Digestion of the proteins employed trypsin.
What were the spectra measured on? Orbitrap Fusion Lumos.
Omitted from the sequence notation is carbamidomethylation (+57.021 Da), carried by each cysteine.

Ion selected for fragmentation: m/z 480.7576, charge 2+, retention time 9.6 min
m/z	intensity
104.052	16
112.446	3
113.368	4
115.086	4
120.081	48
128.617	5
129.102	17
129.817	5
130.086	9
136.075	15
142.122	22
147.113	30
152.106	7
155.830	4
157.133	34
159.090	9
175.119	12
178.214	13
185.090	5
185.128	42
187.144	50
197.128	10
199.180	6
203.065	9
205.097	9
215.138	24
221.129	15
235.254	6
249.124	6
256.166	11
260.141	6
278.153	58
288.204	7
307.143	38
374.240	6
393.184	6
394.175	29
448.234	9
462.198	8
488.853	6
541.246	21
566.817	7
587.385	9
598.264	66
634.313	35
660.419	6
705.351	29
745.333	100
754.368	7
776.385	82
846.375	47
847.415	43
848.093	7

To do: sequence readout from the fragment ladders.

Given a precursor m/z of 480.7576 and a charge of 2+, the neutral mass equals 959.501 Da.

y series, read from the C-terminus, beginning at water plus a proton (19.018):
y1 175.119: +156.101 = R
y2 288.204: +113.085 = L/I
y3 448.234: +160.030 = C(+57.02)
y4 634.313: +186.079 = W
y5 705.351: +71.038 = A
y6 776.385: +71.034 = A
y7 847.415: +71.030 = A
Intact peptide (MH+) less the final y ion: 113.09 = L/I

b series, read from the N-terminus, starting from a proton (1.007):
b2 185.128: +184.121 = tentatively A + L/I, order unknown
b3 256.166: +71.038 = A

Sequence matched: LAAAWCLR (theoretical mass 959.501 Da). These steps cannot tell L from I.

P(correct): 99%
Fragment ions:
157.133,a2
159.090,Imm-W
175.119,y1
185.128,b2
256.166,b3
288.204,y2
448.234,y3
634.313,y4
705.351,y5
776.385,y6
847.415,y7
Likely interfering peptide: ITFGFSCK, 2+, precursor 480.24. Ions: y1 147.113, b2 215.138, y2 307.143, y3 394.175, y4 541.246, y5 598.264, y6 745.333